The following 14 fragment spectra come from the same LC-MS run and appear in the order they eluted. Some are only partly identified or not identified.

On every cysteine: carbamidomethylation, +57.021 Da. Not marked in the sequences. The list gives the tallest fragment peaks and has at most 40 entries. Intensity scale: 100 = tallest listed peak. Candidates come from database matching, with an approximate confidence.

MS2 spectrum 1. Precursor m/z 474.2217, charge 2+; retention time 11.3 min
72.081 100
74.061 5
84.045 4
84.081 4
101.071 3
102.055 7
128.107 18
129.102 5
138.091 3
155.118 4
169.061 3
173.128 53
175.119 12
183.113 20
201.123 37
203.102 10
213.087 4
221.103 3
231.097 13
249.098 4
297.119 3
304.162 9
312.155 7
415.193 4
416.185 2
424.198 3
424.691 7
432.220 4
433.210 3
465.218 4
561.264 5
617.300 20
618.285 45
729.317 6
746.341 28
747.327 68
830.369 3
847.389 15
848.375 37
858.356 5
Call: VTEGQ(+0.98)QER (moderate, 80%) or VTEGQQ(+0.98)ER (very low, 10%)
The site of the modification is ambiguous.
Interpreted peaks for the first candidate: 175.119 = y1, 304.162 = y2, 432.220 = y3, 561.264 = y4, 618.285 = y5, 747.327 = y6, 848.375 = y7, 424.691 = y7^2, 201.123 = b2, 415.193 = y3-NH3, 729.317 = y6-H2O, 830.369 = y7-H2O, 183.113 = b2-H2O, 312.155 = b3-H2O, 173.128 = a2, 465.218 = prec-H2O^2, 203.102 = internal TE-CO, 213.087 = internal TE-H2O, 231.097 = internal TE, 72.081 = imm V, 74.061 = imm T, 84.045 = imm E-H2O, 101.071 = imm Q, 102.055 = imm E

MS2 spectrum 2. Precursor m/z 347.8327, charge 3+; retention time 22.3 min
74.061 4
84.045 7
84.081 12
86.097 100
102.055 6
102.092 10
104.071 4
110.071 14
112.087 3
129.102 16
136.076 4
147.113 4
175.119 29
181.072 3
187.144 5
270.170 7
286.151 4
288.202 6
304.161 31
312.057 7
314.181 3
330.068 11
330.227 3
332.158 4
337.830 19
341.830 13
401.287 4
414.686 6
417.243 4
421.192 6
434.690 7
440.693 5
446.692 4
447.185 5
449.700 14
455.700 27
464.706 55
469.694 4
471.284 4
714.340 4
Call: LSKEEIER and a calcium ion in place of two protons (+37.947 Da), position not fixed by the fragments (high, 90%)
Interpreted peaks: 175.119 = y1, 304.161 = y2, 417.243 = y3, 421.192 = y6^2, 464.706 = y7^2, 286.151 = y2-H2O, 455.700 = y7-H2O^2, 341.830 = prec-H2O^3, 84.045 = imm E-H2O, 84.081 = imm K-NH3, 86.097 = imm L/I, 102.055 = imm E, 112.087 = imm R-NH3

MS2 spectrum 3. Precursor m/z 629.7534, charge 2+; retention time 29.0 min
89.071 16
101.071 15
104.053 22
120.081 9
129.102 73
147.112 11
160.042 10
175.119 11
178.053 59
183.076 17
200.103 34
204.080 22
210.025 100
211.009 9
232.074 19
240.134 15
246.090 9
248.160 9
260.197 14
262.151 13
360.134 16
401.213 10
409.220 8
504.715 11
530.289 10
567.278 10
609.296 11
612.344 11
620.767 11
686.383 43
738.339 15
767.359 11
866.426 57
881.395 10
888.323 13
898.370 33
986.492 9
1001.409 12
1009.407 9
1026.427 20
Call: CAQCEEAFSR picked at isotope +1 (very high, 99%)
Interpreted peaks: 175.119 = y1, 262.151 = y2, 409.220 = y3, 609.296 = y5, 738.339 = y6, 898.370 = y7, 1026.427 = y8, 232.074 = b2, 360.134 = b3, 1009.407 = y8-NH3, 504.715 = y8-H2O^2, 204.080 = a2, 101.071 = imm Q, 120.081 = imm F

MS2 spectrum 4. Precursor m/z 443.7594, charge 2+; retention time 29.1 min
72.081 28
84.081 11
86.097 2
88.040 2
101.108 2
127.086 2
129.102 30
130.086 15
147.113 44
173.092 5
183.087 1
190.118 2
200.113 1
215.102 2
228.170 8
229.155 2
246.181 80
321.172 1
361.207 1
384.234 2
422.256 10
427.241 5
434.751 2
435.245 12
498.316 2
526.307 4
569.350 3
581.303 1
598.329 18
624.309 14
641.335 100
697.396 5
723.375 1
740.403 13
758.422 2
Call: (+43.01)-RVQVDVK (high, 90%)
Interpreted peaks: 147.113 = y1, 246.181 = y2, 361.207 = y3, 200.113 = b1, 427.241 = b3, 526.307 = b4, 641.335 = b5, 321.172 = b5^2, 740.403 = b6, 129.102 = y1-H2O, 130.086 = y1-NH3, 228.170 = y2-H2O, 229.155 = y2-NH3, 624.309 = b5-NH3, 723.375 = b6-NH3, 498.316 = a4, 434.751 = prec-H2O^2, 435.245 = prec-NH3^2, 215.102 = internal VD, 72.081 = imm V, 84.081 = imm K-NH3, 88.040 = imm D, 101.108 = imm K

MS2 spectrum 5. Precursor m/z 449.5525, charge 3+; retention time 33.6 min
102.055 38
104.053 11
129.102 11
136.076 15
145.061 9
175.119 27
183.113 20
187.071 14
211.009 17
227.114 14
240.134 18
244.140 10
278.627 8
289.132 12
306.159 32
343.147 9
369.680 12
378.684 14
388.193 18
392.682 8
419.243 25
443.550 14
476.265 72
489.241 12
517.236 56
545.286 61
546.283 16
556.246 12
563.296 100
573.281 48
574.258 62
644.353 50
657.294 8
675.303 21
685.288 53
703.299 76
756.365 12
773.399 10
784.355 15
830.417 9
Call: SRSGEGE(-18.01)VSGLMR (low, 60%) or SRSGEGEVS(-18.01)GLMR (very low, 10%) or something unlisted (very low, 30%)
The site of the modification is ambiguous.
Interpreted peaks for the first candidate: 175.119 = y1, 306.159 = y2, 419.243 = y3, 476.265 = y4, 563.296 = y5, 773.399 = y7, 830.417 = y8, 244.140 = b2, 388.193 = b4, 517.236 = b5, 574.258 = b6, 685.288 = b7, 343.147 = b7^2, 784.355 = b8, 392.682 = b8^2, 289.132 = y2-NH3, 545.286 = y5-H2O, 644.353 = y6-H2O, 756.365 = y7-NH3, 378.684 = y7-NH3^2, 227.114 = b2-NH3, 556.246 = b6-H2O, 278.627 = b6-H2O^2, 489.241 = a5, 657.294 = a7, 443.550 = prec-H2O^3, 145.061 = internal SG, 187.071 = internal GE, 102.055 = imm E, 104.053 = imm M

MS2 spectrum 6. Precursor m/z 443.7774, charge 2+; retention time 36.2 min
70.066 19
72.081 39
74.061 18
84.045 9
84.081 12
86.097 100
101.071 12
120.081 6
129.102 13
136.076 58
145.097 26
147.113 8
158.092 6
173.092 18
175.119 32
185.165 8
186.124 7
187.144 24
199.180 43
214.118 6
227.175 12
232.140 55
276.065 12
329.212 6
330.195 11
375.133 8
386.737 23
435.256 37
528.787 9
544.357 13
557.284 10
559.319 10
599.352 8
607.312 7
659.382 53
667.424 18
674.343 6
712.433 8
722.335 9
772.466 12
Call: unknown

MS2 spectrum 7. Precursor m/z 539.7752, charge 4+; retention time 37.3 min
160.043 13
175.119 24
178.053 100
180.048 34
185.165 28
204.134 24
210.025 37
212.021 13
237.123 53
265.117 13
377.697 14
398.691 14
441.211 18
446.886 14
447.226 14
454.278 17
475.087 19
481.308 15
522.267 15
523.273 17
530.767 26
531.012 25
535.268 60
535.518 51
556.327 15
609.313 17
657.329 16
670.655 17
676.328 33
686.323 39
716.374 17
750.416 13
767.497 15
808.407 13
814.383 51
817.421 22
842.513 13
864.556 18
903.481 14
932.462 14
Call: KSDFPLRQNHDTFDLHGK picked at isotope +1 (moderate, 80%) or something unlisted (very low, 20%)
Interpreted peaks: 204.134 = y2, 454.278 = y4, 716.374 = y6, 817.421 = y7, 676.328 = y17^3, 446.886 = b11^3, 535.268 = prec-NH3^4, 535.518 = prec-NH3^4 M+1

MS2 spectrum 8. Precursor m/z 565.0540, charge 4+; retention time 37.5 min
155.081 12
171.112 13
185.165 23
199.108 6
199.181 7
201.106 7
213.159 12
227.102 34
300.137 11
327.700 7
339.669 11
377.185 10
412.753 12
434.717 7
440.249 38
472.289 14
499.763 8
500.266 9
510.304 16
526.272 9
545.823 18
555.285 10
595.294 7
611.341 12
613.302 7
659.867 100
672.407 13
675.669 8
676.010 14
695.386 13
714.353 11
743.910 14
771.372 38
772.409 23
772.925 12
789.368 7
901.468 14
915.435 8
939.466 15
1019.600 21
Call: RPGTNSTGPAPMAPPRAPGPLSK (high, 90%)
Interpreted peaks: 1019.600 = y10, 510.304 = y10^2, 545.823 = y11^2, 611.341 = y12^2, 659.867 = y13^2, 440.249 = y13^3, 695.386 = y14^2, 743.910 = y15^2, 526.272 = b5, 613.302 = b6, 714.353 = b7, 771.372 = b8, 434.717 = b9^2, 939.466 = b10, 595.294 = b6-H2O, 377.185 = b8-H2O^2, 155.081 = internal PG, 300.137 = internal APM

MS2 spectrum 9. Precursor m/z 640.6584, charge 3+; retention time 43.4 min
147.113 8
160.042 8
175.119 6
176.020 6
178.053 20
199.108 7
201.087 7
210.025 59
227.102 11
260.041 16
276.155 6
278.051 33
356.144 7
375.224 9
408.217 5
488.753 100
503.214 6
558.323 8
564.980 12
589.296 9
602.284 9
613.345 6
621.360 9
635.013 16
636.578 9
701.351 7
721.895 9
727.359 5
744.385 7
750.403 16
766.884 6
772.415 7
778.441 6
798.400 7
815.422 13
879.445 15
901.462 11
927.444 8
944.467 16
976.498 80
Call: SKK(+43.01)VEEAEPEEFVVEK (low, 40%) or SK(+43.01)KVEEAEPEEFVVEK (very low, 35%) or (+43.01)-SKKVEEAEPEEFVVEK (very low, 15%)
The site of the modification is ambiguous.
Interpreted peaks for the first candidate: 147.113 = y1, 276.155 = y2, 375.224 = y3, 621.360 = y5, 750.403 = y6, 879.445 = y7, 976.498 = y8, 488.753 = y8^2, 744.385 = b6, 815.422 = b7, 408.217 = b7^2, 944.467 = b8, 199.108 = b2-NH3, 727.359 = b6-NH3, 798.400 = b7-NH3, 927.444 = b8-NH3, 201.087 = internal EA, 227.102 = internal EP, 356.144 = internal EPE, 503.214 = internal PEEF, 602.284 = internal PEEFV, 701.351 = internal PEEFVV

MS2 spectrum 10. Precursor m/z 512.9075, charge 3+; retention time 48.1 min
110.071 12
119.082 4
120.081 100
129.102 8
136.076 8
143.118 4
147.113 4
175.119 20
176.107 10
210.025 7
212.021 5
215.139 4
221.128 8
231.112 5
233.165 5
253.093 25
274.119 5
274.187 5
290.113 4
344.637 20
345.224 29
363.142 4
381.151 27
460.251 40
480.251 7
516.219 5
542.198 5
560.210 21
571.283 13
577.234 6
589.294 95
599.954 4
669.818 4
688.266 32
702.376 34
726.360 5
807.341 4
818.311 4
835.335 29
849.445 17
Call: unidentified

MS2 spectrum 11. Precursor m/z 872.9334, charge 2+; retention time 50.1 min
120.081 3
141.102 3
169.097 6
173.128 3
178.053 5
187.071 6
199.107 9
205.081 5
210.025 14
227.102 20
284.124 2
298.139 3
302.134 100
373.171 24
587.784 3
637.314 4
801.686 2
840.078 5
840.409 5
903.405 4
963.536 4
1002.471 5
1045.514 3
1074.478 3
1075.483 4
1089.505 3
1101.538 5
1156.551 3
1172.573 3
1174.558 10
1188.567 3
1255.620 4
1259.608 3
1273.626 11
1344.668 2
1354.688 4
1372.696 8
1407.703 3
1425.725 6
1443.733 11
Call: LASPSGSTSSGLEVVAPEG (high, 90%)
Interpreted peaks: 205.081 = y2, 302.134 = y3, 373.171 = y4, 1045.514 = b12, 1174.558 = b13, 1273.626 = b14, 1372.696 = b15, 1443.733 = b16, 187.071 = y2-H2O, 284.124 = y3-H2O, 1156.551 = b13-H2O, 1255.620 = b14-H2O, 1354.688 = b15-H2O, 1425.725 = b16-H2O, 141.102 = internal AP-CO, 169.097 = internal AP, 199.107 = internal PE-CO, 227.102 = internal PE, 298.139 = internal APE

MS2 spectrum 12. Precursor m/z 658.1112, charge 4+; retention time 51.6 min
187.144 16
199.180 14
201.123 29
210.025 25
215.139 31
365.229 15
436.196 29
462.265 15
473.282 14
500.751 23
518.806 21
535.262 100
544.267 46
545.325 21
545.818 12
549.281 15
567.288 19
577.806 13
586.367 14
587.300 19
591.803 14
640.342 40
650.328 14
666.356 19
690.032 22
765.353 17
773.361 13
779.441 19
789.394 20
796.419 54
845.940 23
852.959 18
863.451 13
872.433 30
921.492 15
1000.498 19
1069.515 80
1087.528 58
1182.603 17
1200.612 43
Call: HKVPVPQHLPEDLTEKLVTYQR picked at isotope +2 (high, 90%)
Interpreted peaks: 567.288 = y4, 666.356 = y5, 779.441 = y6, 852.959 = y14^2, 921.492 = y15^2, 365.229 = b3, 462.265 = b8^2, 518.806 = b9^2, 549.281 = y4-H2O

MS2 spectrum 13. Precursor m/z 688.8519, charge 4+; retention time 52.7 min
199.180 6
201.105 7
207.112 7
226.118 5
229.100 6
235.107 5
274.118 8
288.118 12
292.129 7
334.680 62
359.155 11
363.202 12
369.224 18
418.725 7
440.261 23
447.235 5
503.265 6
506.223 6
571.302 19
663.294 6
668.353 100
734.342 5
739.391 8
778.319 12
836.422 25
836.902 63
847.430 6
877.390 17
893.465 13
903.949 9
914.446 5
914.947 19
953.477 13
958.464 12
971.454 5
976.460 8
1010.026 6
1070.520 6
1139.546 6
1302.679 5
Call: SAEAFGK(+43.01)IVAERPGTNSTGPAPMAPPR (high, 90%)
Interpreted peaks: 369.224 = y3, 440.261 = y4, 571.302 = y5, 668.353 = y6, 334.680 = y6^2, 739.391 = y7, 418.725 = y8^2, 893.465 = y9, 447.235 = y9^2, 903.949 = y18^2, 953.477 = y19^2, 1010.026 = y20^2, 288.118 = b3, 359.155 = b4, 506.223 = b5, 734.342 = b7, 847.430 = b8, 1302.679 = b12, 836.422 = b16^2, 201.105 = internal PM-CO, 226.118 = internal GPA, 229.100 = internal PM

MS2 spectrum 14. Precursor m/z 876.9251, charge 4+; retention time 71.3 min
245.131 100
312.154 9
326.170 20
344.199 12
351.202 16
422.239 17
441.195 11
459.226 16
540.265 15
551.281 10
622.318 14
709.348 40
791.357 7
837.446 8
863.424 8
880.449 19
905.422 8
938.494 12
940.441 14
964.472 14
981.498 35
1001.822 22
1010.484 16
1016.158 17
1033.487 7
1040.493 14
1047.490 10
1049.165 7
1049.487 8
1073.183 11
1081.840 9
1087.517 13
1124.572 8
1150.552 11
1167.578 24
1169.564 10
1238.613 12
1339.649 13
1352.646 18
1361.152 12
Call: MIVDPVEPHGEMKFQWDLNAWTK(+43.01)SAEAFGK (low, 40%) or something unlisted (low, 60%)
Interpreted peaks: 351.202 = y3, 422.239 = y4, 551.281 = y5, 622.318 = y6, 709.348 = y7, 880.449 = y8, 981.498 = y9, 1167.578 = y10, 1238.613 = y11, 1352.646 = y12, 1361.152 = y23^2, 1016.158 = y26^3, 1087.517 = y28^3, 245.131 = b2, 344.199 = b3, 459.226 = b4, 964.472 = y9-NH3, 1150.552 = y10-NH3, 863.424 = b8-H2O, 312.154 = internal VDP, 326.170 = internal PVE, 441.195 = internal DPVE

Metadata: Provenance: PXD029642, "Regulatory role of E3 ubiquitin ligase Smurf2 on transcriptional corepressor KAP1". The sample originates from Homo sapiens. Experimental condition: strain: HEK293T; material: cells; genotype: FLAG-KAP1 overexpression. Proteolysis was carried out with trypsin. Spectra were acquired by HCD fragmentation; the instrument was Q Exactive.